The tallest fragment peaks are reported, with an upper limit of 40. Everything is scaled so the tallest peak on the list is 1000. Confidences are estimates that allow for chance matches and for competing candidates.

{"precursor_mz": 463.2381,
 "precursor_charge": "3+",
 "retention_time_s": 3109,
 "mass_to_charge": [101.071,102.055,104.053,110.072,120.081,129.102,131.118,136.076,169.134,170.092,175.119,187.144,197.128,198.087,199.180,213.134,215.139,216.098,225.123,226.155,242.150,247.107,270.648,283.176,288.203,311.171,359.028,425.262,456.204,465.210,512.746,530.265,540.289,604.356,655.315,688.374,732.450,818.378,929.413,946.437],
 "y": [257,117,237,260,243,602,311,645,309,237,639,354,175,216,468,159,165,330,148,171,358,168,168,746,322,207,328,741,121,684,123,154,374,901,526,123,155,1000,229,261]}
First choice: GGTLIQYDDHLR (confidence 99%)
Calculated mass: 1386.6892 Da
Matched intensity: 60%
Cleavages seen: 9 of 11
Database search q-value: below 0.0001
Measured neutral mass: 1386.692 Da
Identified fragments: y6 (818.378); y3 (425.262); y7-NH3^2+ (465.210); immonium Y (136.076); y1 (175.119); y5 (655.315); y4 (540.289); internal IQ (242.150); internal TL-CO (187.144); b3 (216.098); y2 (288.203); y7 (946.437); immonium H (110.072); immonium Q (101.071); y7-NH3 (929.413); b3-H2O (198.087); b4-H2O (311.171); internal TL-H2O (197.128); y4^2+ (270.648); internal TL (215.139); y3^2+ (213.134); y8^2+ (530.265)

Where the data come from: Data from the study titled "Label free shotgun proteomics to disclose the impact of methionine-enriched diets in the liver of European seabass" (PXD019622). Material from Dicentrarchus labrax was analysed. Sample details: material: liver; time: 85 days of feeding. The enzyme used for digestion was trypsin. The spectra were recorded on Q Exactive.